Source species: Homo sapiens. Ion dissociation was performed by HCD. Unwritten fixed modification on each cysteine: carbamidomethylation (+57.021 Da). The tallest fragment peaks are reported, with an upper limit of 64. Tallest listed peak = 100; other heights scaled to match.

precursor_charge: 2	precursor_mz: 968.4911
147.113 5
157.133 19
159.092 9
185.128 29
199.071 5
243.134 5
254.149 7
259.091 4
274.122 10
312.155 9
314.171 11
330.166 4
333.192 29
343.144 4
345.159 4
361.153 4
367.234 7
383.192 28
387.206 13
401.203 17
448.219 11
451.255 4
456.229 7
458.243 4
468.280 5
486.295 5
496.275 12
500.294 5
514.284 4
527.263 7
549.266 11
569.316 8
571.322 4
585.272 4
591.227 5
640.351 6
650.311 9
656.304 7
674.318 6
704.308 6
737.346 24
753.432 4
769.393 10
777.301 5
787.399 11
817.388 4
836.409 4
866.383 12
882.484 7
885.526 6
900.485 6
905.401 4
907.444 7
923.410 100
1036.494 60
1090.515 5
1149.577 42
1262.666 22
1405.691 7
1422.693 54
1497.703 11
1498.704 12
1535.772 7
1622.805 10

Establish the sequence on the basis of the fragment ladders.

Precursor m/z 968.4911 at 2+ works out to 1934.968 Da neutral mass.

Take water plus a proton (19.018) as the start and read the y series from the C-terminus:
y1 147.113: +128.095 = K
y2 333.192: +186.079 = W
y3 448.219: +115.027 = D
y4 549.266: +101.047 = T
y5 650.311: +101.045 = T
y6 737.346: +87.035 = S
y7 866.383: +129.037 = E
y8 923.410: +57.027 = G
y9 1036.494: +113.084 = L/I
y10 1149.577: +113.083 = L/I
y11 1262.666: +113.089 = L/I
y12 1422.693: +160.027 = C(+57.02)
y13 1535.772: +113.079 = L/I
y14 1622.805: +87.033 = S
From the final y ion to the whole peptide (MH+): 313.17 = an unread stretch

From a start of one proton (1.007), the b ions read from the N-terminal end:
b2 185.128: +184.121 = a gap (could be A + L/I, in either order)
b3 314.171: +129.043 = E
b4 401.203: +87.032 = S
b5 514.284: +113.081 = L/I
b6 674.318: +160.034 = C(+57.02)
b7 787.399: +113.081 = L/I
b8 900.485: +113.086 = L/I

Partial sequence: {184.121}ESLCLLLGESTTDWK. L is written for L/I.

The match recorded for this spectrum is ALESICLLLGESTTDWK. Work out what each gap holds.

184.121: AL, 184.121 by calculation
Calculated mass 1934.966 Da; observed 1934.968 Da.

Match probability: 99%
Annotation: 923.410 y8, 1036.494 y9, 1422.693 y12, 1149.577 y10, 333.192 y2, 185.128 b2, 383.192 b4-H2O, 737.346 y6, 1262.666 y11, 157.133 a2, 401.203 b4, 387.206 ICL internal, 496.275 b5-H2O, 866.383 y7, 787.399 b7, 549.266 y4, 448.219 y3, 314.171 b3, 769.393 b7-H2O, 274.122 IC internal, 1622.805 y14, 159.092 imm W, 650.311 y5, 312.155 LES-H2O internal, 1535.772 y13, 656.304 b6-H2O, 674.318 b6, 900.485 b8, 486.295 a5, 147.113 y1, 243.134 LE internal, 905.401 y8-H2O, 343.144 SIC-H2O internal, 361.153 SIC internal, 514.284 b5, 330.166 LES internal